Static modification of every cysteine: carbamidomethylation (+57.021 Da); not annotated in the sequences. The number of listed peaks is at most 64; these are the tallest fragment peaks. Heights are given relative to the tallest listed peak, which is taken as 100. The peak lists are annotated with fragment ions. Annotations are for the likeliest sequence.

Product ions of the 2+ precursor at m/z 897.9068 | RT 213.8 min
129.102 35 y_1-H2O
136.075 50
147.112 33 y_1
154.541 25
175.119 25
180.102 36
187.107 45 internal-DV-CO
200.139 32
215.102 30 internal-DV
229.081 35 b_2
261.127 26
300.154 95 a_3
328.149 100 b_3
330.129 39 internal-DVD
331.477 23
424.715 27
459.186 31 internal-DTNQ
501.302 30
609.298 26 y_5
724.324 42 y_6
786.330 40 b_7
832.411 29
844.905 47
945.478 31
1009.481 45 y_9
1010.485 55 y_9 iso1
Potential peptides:
  [Acetyl]-ADVDTNQIATDVM[Oxidation]SEK 0.90
Mods: acetylation on the N-terminus and oxidation on M13 | Monoisotopic mass: 1793.7989 Da | Share of listed intensity explained: 63% | Bonds covered: 6 of 15 | Order not fixed by the main ion series: A1-D2, D4-Q7, I8-T10, V12-E15

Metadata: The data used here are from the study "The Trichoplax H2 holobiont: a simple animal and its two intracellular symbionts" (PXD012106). Species of origin: Trichoplax sp. H2. The sample: material: whole animals. The proteins were cleaved with trypsin. For these measurements the instrument was Q Exactive and fragmentation was done by HCD.